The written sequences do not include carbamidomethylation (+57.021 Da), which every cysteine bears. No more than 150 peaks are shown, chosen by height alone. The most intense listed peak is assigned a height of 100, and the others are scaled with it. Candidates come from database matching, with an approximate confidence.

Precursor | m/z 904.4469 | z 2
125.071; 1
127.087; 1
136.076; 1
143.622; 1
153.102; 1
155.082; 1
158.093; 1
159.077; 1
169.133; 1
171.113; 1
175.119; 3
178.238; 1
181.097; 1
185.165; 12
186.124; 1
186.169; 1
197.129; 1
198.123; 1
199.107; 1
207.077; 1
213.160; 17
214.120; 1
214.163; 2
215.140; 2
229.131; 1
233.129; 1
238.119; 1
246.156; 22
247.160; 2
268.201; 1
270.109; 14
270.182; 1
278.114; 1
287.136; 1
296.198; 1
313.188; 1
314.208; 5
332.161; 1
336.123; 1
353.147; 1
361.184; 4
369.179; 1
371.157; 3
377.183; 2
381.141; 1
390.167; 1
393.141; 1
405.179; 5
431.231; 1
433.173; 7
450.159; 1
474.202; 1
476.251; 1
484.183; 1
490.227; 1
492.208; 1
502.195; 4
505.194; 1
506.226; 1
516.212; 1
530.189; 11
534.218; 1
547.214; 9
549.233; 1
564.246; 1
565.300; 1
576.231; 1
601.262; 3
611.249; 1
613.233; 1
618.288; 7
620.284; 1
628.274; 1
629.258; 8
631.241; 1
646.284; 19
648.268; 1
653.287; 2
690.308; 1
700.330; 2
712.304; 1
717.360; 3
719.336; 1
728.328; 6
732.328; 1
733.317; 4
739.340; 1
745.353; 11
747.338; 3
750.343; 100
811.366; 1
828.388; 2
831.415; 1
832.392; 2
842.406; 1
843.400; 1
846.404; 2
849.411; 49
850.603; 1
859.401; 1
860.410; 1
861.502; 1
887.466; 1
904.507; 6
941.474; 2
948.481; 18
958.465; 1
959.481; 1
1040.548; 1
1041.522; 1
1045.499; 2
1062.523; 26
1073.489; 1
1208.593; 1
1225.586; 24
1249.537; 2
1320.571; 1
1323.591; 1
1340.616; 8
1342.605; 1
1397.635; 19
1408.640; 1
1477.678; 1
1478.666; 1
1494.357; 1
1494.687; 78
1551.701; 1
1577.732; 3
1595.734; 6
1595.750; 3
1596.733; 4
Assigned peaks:
m/z 175.119: y1
m/z 246.156: y2
m/z 361.184: y3
m/z 490.227: y4
m/z 653.287: y5
m/z 750.343: y6
m/z 849.411: y7
m/z 948.481: y8
m/z 1062.523: y9
m/z 1225.586: y10
m/z 1340.616: y11
m/z 1397.635: y12
m/z 1494.687: y13
m/z 1595.734: y14
m/z 213.160: b2
m/z 314.208: b3
m/z 860.410: b8
m/z 959.481: b9
m/z 158.093: y1-NH3
m/z 229.131: y2-NH3
m/z 732.328: y6-H2O
m/z 733.317: y6-NH3
m/z 832.392: y7-NH3
m/z 1045.499: y9-NH3
m/z 1323.591: y11-NH3
m/z 739.340: y13-NH3(2+)
m/z 1577.732: y14-H2O
m/z 846.404: y15-NH3(2+)
m/z 296.198: b3-H2O
m/z 565.300: b6-H2O
m/z 842.406: b8-H2O
m/z 941.474: b9-H2O
m/z 1040.548: b10-H2O
m/z 1041.522: b10-NH3
m/z 185.165: a2
m/z 127.087: int PG-CO
m/z 155.082: int PG
m/z 169.133: int VP-CO
m/z 171.113: int TP-CO
m/z 181.097: int TP-H2O
m/z 186.124: int NV-CO
m/z 197.129: int VP
m/z 199.107: int TP
m/z 214.120: int NV
m/z 215.140: int LT
m/z 270.109: int PGD
m/z 278.114: int YN
m/z 313.188: int NVV
m/z 371.157: int TPGD
m/z 377.183: int YNV
m/z 390.167: int PYE
m/z 393.141: int DYN
m/z 433.173: int PGDY
m/z 450.159: int GDYN
m/z 476.251: int YNVV
m/z 492.208: int DYNV
m/z 505.194: int PYED
m/z 547.214: int PGDYN
m/z 576.231: int PYEDA
m/z 646.284: int PGDYNV
m/z 136.076: imm(Y)
m/z 186.169: a2 13C
m/z 214.163: b2 13C
m/z 247.160: y2 13C
m/z 1596.733: y14 13C
Candidate: VLTPGDYNVVPYEDAR
Certainty: 0.99
Intensity explained: 82%; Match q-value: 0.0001; Taxon: Trichoplusia ni; Neutral mass: 1806.879 Da; Residues the ladder does not order: V1-L2

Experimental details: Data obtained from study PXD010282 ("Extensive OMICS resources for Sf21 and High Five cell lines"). The study covers Spodoptera frugiperda and Trichoplusia ni. The sample: strain: High Five; material: cells; extract: tryptic peptides, high pH reversed-phase prefractionated; method: MaxQuant Andromeda peak list, HCD FTMS. The sample was digested using trypsin. Multiply charged fragments may be listed at their singly charged m/z, since the data were charge-deconvoluted.